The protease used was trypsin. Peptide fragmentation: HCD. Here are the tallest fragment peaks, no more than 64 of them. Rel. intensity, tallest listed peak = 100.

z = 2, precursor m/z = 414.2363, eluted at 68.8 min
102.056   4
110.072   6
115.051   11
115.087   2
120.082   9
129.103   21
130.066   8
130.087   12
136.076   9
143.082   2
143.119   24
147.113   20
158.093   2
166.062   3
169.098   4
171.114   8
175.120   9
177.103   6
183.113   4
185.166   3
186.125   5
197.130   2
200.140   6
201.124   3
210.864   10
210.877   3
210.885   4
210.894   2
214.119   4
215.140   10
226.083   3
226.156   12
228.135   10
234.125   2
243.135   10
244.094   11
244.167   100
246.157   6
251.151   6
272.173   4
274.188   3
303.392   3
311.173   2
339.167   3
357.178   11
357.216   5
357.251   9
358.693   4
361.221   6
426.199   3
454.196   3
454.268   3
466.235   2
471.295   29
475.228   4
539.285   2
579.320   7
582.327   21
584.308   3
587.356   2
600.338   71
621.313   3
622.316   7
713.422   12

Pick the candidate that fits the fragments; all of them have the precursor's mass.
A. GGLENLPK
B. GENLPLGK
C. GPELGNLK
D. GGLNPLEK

It is A, GGLENLPK.

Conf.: 0.99
Assigned peaks: immonium E (102.056) | b2 (115.051) | y1-H2O (129.103) | y1-NH3 (130.087) | int. GL-CO (143.119) | y1 (147.113) | int. GL (171.114) | a3 (200.140) | int. LE-CO (215.140) | int. EN-H2O (226.083) | y2-H2O (226.156) | b3 (228.135) | int. LE (243.135) | int. EN (244.094) | y2 (244.167) | b4-H2O (339.167) | b4 (357.178) | y6(2+) (357.216) | y3 (357.251) | b5-NH3 (454.196) | y4-NH3 (454.268) | y4 (471.295) | y5-H2O (582.327) | b6 (584.308) | y5 (600.338) | y6 (713.422)